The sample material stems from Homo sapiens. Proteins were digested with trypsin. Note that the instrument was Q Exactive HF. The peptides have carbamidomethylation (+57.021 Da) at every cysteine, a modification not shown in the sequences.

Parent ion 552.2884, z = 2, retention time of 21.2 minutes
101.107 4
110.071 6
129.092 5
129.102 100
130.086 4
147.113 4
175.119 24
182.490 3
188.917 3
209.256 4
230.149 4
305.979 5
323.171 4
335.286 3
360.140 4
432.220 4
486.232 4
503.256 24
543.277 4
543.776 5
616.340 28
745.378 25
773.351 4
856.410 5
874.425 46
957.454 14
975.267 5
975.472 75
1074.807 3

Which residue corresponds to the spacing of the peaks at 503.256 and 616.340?
Subtraction gives 113.084, which matches the residue mass of leucine or isoleucine (L/I) (113.084).

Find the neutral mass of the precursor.
The neutral mass is 1102.562 Da, from (m/z − 1.00728) × 2.

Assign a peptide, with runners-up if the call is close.
KTEEIAQER, 0.99

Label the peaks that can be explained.
ion	m/z
a1	101.107
y1	175.119
b2	230.149
TEE internal	360.140
y3	432.220
y4-NH3	486.232
y4	503.256
parent-H2O++	543.277
parent-NH3++	543.776
y5	616.340
y6	745.378
y7-H2O	856.410
y7	874.425
y8-H2O	957.454
y8	975.472

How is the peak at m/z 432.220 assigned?
For m/z 432.220, the assignment is y3: the last 3 residues (QER), charge 1+.

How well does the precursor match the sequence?
The theoretical value, m/z 552.2882, yields a relative error of +0.4 ppm.

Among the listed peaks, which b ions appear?
b2.